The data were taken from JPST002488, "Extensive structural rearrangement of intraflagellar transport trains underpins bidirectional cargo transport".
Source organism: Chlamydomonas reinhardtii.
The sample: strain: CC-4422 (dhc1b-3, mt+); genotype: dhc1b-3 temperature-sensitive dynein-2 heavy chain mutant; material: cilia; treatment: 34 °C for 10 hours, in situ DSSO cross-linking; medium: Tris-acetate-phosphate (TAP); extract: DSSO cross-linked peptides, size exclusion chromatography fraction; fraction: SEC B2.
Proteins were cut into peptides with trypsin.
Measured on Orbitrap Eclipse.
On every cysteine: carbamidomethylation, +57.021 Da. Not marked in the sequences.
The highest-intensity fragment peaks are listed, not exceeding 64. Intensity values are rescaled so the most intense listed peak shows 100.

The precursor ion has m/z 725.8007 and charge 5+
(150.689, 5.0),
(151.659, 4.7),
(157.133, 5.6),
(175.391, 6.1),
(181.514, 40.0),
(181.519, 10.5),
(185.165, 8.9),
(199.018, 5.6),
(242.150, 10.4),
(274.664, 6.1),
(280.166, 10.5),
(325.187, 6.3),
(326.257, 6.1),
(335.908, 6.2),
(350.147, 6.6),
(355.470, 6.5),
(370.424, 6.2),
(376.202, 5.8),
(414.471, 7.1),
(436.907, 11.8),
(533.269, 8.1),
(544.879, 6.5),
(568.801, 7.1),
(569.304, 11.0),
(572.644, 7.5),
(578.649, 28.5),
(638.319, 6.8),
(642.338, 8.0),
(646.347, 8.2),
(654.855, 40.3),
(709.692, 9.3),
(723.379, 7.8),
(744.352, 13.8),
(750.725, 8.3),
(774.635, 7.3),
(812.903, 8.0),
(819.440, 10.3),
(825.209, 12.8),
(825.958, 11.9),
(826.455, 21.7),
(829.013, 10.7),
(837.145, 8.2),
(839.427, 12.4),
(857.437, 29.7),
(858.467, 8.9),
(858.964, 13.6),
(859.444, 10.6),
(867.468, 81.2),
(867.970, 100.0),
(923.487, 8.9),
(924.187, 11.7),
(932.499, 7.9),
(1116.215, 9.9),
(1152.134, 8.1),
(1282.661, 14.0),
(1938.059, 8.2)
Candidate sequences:
* SPGGSGTTVLPISAGLGVVLQPGGTLPPGAVTTRPAADR | low, 60%
* something unlisted | low, 40%
Neutral mass: 3623.967 Da
Ions assigned:
- 242.150: internal AGL
- 325.187: internal PGAV
- 436.907: y13³⁺
- 578.649: y18³⁺
- 646.347: y13-NH3²⁺
- 654.855: y13²⁺
- 744.352: b9
- 839.427: b10-H2O
- 857.437: b10
- 858.467: y18-H2O²⁺
- 858.964: y18-H2O²⁺ isotope
- 867.468: y18²⁺
- 867.970: y18²⁺ isotope
- 1282.661: b15